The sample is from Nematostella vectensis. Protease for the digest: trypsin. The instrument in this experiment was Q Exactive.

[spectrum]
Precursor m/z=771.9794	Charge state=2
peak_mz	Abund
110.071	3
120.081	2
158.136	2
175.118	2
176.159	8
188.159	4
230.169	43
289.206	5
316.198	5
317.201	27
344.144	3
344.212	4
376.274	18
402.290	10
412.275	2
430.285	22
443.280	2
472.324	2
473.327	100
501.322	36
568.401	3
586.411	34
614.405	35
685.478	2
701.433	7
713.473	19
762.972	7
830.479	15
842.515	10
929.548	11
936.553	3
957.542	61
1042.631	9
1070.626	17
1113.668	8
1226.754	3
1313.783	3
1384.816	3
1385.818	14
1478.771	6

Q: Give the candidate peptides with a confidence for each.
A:
#1 (+229.16)-SIALVEDIPK(+229.16) - 99%

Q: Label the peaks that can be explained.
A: 230.169 [intact tag], 289.206 [a1], 317.201 [b1], 344.144 [internal VED], 376.274 [y1], 402.290 [a2], 412.275 [b2-H2O], 430.285 [b2], 473.327 [y2], 501.322 [b3], 568.401 [y3-H2O], 586.411 [y3], 614.405 [b4], 685.478 [a5], 701.433 [y4], 713.473 [b5], 762.972 [prec-H2O^2], 830.479 [y5], 842.515 [b6], 929.548 [y6], 957.542 [b7], 1042.631 [y7], 1070.626 [b8], 1113.668 [y8], 1226.754 [y9]

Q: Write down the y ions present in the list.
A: y1, y2, y3, y4, y5, y6, y7, y8 and y9.

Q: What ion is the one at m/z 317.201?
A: m/z 317.201, ion b1, the first residue (S), charge 1+.

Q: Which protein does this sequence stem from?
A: Uncharacterized protein (NEMVEDRAFT_v1g82150, A7RHU7), residues 35 to 44.

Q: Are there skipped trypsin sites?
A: Missed cleavages: none.